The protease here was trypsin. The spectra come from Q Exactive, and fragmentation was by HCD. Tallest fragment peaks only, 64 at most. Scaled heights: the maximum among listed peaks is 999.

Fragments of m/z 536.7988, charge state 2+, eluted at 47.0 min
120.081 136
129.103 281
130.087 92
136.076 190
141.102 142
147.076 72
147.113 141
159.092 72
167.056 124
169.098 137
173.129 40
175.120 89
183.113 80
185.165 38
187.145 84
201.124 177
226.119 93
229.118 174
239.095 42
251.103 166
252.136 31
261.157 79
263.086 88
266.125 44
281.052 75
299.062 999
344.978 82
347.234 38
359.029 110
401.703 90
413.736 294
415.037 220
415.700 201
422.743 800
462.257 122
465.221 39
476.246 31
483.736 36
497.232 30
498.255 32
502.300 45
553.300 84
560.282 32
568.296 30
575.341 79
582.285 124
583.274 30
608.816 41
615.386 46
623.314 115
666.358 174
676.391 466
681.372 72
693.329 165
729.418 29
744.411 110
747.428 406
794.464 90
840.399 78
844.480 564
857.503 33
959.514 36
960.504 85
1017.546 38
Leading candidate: IDPATIDSLK
Probability correct: 0.99
Calculated mass: 1071.5812 Da
Intensity explained: 42%
Peak assignments: {"422.743": "y8++", "844.480": "y8", "676.391": "y6", "747.428": "y7", "413.736": "y8-H2O++", "129.103": "y1-H2O", "201.124": "a2", "229.118": "b2", "147.113": "y1", "462.257": "y4", "130.087": "y1-NH3", "575.341": "y5", "347.234": "y3", "959.514": "y9", "498.255": "b5", "729.418": "y7-H2O"}